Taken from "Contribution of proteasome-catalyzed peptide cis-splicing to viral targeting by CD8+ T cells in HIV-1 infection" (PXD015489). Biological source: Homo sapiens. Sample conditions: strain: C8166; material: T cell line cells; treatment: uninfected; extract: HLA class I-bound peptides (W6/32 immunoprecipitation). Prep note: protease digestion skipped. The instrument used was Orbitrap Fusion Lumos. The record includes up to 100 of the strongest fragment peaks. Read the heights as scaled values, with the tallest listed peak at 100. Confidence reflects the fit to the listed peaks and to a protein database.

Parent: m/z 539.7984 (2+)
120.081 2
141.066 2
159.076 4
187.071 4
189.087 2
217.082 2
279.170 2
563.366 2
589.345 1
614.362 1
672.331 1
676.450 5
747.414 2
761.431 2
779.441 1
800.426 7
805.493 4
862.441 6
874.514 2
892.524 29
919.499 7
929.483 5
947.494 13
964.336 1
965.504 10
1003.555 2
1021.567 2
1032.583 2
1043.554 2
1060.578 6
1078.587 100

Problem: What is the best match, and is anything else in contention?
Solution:
1. GESELRKFL | 99%

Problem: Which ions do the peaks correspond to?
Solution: [(1078.59, "parent"), (892.52, "y7"), (947.49, "b8"), (919.50, "a8"), (800.43, "b7"), (929.48, "b8-H2O"), (676.45, "y5"), (805.49, "y6"), (187.07, "b2"), (159.08, "a2"), (279.17, "y2"), (1021.57, "y8"), (563.37, "y4"), (874.51, "y7-H2O"), (120.08, "F immonium"), (1003.56, "y8-H2O"), (672.33, "b6")]

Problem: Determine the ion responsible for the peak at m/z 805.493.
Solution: The ion at m/z 805.493 is y6, corresponding to the last 6 residues (ELRKFL), charge 1+.